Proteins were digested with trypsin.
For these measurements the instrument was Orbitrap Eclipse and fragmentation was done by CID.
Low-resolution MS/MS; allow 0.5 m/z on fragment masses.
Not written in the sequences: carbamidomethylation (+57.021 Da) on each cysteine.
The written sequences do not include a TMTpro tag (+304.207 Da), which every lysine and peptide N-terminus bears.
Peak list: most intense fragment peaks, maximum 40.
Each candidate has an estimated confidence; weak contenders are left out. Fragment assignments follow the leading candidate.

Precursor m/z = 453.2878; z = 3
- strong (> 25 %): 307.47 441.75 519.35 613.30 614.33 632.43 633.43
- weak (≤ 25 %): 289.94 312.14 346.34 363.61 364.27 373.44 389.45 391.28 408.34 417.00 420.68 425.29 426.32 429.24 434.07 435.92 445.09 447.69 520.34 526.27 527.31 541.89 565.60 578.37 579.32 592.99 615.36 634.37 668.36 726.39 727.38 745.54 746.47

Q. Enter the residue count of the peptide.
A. Peptide length = 9 residues.

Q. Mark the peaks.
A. b3 632.43, y5 613.30, b2 519.35, y5++ 307.47, b4++ 373.44, y4 526.27, y3 425.29, b4 745.54, y6 726.39, y2 312.14, b5++ 417.00

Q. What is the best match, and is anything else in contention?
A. TLLISTLHR [0.99]

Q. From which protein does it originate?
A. Prolow-density lipoprotein receptor-related protein 1 (LRP1, Q07954), residues 3266 to 3274.